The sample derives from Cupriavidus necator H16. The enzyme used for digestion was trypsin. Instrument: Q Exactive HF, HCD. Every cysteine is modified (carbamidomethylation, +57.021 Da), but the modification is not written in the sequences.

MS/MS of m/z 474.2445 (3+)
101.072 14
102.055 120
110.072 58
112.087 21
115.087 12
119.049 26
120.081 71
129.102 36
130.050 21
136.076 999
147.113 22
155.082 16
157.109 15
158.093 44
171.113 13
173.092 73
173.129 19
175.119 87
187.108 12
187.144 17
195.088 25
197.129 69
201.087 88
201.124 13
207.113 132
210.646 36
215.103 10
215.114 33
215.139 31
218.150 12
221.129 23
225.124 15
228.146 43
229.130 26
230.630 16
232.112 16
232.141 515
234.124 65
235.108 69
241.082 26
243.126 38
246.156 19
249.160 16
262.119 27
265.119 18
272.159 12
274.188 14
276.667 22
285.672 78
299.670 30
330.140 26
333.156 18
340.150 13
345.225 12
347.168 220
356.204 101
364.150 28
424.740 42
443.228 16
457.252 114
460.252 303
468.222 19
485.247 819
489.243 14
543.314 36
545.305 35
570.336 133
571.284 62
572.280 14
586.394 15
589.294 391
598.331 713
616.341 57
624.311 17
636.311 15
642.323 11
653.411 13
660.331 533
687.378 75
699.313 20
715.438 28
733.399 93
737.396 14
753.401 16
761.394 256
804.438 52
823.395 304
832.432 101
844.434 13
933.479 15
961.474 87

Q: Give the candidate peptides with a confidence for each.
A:
1. RAQEIYAELDGR - 0.99

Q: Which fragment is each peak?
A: Q immonium = 101.072 | E immonium = 102.055 | R-NH3 immonium = 112.087 | Y immonium = 136.076 | y1-H2O = 157.109 | y1-NH3 = 158.093 | internal AE-CO = 173.092 | y1 = 175.119 | internal AE = 201.087 | internal YA-CO = 207.113 | y2-NH3 = 215.114 | b2 = 228.146 | y4²⁺ = 230.630 | y2 = 232.141 | b4-H2O²⁺ = 234.124 | internal YA = 235.108 | b4²⁺ = 243.126 | b5²⁺ = 299.670 | y3-NH3 = 330.140 | y3 = 347.168 | b3 = 356.204 | internal YAE = 364.150 | y4-NH3 = 443.228 | a4 = 457.252 | y4 = 460.252 | b4-NH3 = 468.222 | b4 = 485.247 | a5 = 570.336 | y5-H2O = 571.284 | y5 = 589.294 | b5 = 598.331 | y6-H2O = 642.323 | y6 = 660.331 | a6 = 733.399 | b6 = 761.394 | a7 = 804.438 | y7 = 823.395 | b7 = 832.432 | a8 = 933.479 | b8 = 961.474

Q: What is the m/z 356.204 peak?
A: That's b3 at m/z 356.204, in other words the first 3 residues (RAQ), charge 1+.

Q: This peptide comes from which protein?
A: M20/M25/M40 family metallo-hydrolase (H16_B1105, Q0K278), residues 343 to 354.

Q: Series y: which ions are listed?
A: y1, y2, y3, y4, y5, y6 and y7.

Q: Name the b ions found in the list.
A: b2, b3, b4, b5, b6, b7 and b8.